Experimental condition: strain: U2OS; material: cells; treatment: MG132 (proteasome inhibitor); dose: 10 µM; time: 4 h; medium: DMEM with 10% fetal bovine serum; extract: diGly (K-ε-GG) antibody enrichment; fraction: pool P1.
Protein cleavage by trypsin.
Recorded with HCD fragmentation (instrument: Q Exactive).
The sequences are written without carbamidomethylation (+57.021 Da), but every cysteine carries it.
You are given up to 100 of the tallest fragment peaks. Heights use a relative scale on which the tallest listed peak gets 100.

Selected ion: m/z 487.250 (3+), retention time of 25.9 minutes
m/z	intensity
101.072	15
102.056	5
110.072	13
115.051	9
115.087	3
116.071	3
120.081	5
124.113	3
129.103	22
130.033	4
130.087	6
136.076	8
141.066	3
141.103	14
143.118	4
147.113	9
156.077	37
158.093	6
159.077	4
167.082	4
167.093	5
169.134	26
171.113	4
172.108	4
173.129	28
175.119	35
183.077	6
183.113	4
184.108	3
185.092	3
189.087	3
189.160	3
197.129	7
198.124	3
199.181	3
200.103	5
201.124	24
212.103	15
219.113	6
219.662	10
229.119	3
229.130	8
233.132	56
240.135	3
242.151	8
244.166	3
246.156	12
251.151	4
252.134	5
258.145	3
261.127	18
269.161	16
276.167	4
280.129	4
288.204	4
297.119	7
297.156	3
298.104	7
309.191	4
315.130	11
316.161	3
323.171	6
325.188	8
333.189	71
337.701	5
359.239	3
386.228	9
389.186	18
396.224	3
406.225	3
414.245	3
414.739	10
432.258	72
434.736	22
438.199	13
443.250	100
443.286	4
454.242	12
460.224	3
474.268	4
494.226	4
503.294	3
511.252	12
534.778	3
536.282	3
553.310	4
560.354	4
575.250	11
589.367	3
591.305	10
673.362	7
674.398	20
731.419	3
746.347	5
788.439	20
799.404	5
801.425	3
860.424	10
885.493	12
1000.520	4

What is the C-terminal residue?
The residue is arginine (R).

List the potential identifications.
M(ox)LQADPNK(gg)VSAR, probability 0.99

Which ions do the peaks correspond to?
* 175.119 = y1
* 246.156 = y2
* 333.189 = y3
* 432.258 = y4
* 674.398 = y5
* 337.701 = y5++
* 788.439 = y6
* 885.493 = y7
* 443.250 = y7++
* 1000.520 = y8
* 536.282 = y9++
* 261.127 = b2
* 389.186 = b3
* 460.224 = b4
* 575.250 = b5
* 158.093 = y1-NH3
* 229.130 = y2-NH3
* 316.161 = y3-NH3
* 414.245 = y4-H2O
* 434.736 = y7-NH3++
* 591.305 = y10-H2O++
* 197.129 = b2-CH4SO
* 325.188 = b3-CH4SO
* 396.224 = b4-CH4SO
* 511.252 = b5-CH4SO
* 233.132 = a2
* 141.066 = internal SA-H2O
* 159.077 = internal SA
* 172.108 = internal QA-CO
* 184.108 = internal PN-CO
* 200.103 = internal QA
* 212.103 = internal PN
* 240.135 = internal VSA-H2O
* 242.151 = internal LQ
* 258.145 = internal VSA
* 315.130 = internal QAD
* 454.242 = internal PNK(gg)
* 553.310 = internal PNK(gg)V
* 101.072 = Imm-Q